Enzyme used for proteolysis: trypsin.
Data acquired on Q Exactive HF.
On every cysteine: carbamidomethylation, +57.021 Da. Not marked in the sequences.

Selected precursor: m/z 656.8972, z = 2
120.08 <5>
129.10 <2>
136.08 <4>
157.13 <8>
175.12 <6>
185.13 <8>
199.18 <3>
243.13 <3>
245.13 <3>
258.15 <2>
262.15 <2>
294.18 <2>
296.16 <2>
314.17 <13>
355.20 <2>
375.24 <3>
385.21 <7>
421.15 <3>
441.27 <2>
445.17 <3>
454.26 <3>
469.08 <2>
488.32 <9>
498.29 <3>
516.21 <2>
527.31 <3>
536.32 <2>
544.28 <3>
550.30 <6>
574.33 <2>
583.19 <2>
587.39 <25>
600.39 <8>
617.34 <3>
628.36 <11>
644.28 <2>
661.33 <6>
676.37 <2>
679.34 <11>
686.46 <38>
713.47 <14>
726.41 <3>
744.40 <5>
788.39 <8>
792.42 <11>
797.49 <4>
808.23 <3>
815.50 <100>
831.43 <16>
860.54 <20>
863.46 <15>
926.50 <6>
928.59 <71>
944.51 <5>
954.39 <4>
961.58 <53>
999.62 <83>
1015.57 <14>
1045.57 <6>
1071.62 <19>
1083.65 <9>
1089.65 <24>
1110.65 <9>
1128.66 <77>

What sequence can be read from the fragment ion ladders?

With a charge of 2+, the precursor at m/z 656.8972 amounts to 1311.780 Da as a neutral molecule.

y series read C-terminus first; origin at water plus a proton (19.018):
y1 175.12: +156.10 = R
y2 262.15: +87.03 = S
y3 375.24: +113.09 = L/I
y4 488.32: +113.08 = L/I
y5 587.39: +99.07 = V
y6 686.46: +99.07 = V
y7 815.50: +129.04 = E
y8 928.59: +113.09 = L/I
y9 999.62: +71.03 = A
y10 1128.66: +129.04 = E
From: last y ion; to: whole peptide (MH+); difference: 184.13 = a gap, perhaps A + L/I

b ions, from the N-terminus, starting at a proton (1.007):
b2 185.13: +184.12 = a gap, perhaps A + L/I
b3 314.17: +129.04 = E
b4 385.21: +71.04 = A
b5 498.29: +113.08 = L/I

What the steps support is [184.12]EALEVVLLSR; they leave the rest open. Read L as L or I.

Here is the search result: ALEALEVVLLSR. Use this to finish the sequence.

184.12 = AL (calculated 184.121)
Whole peptide: calculated 1311.776 Da, measured 1311.780.

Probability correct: 99%
Interpreted peaks: 175.12 y1, 262.15 y2, 375.24 y3, 488.32 y4, 587.39 y5, 686.46 y6, 815.50 y7, 928.59 y8, 999.62 y9, 1128.66 y10, 185.13 b2, 314.17 b3, 385.21 b4, 498.29 b5, 245.13 y2-NH3, 797.49 y7-H2O, 1110.65 y10-H2O, 296.16 b3-H2O, 157.13 a2, 243.13 int. LE, 441.27 int. LEVV